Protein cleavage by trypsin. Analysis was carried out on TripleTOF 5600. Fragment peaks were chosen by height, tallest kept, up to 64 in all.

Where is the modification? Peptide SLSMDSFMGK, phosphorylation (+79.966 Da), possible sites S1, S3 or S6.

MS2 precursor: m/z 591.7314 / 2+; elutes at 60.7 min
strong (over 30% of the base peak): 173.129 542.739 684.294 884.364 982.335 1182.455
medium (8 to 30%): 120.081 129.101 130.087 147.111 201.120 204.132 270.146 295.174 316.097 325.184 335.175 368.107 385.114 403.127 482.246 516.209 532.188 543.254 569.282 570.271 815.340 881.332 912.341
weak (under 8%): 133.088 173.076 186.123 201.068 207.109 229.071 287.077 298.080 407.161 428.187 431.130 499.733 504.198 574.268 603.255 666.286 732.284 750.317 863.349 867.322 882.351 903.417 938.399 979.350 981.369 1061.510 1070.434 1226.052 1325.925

For b2 at 201.120 and y8 at 982.335, S3 gives a match and placement on S1 gives none. Evidence: y5 at 569.282, y6 at 684.294 and y7 at 815.340. Fits S3. Does not fit S6. Localized to S3: SLS[+79.9663]MDSFMGK.

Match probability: 0.99
Fragment assignments: y1 147.111 | y2 204.132 | y3 335.175 | y4 482.246 | y5 569.282 | y6 684.294 | y7 815.340 | y8 982.335 | b2 201.120 | y1-H2O 129.101 | y1-NH3 130.087 | y2-H2O 186.123 | y6-H2O 666.286 | y8-H3PO4 884.364 | b3-H3PO4 270.146 | b5-H3PO4 516.209 | b6-H3PO4 603.255 | b7-H3PO4 750.317 | b8-H3PO4 881.332 | a2 173.129 | precursor-H3PO4++ 542.739 | precursor 1182.455 | immonium F 120.081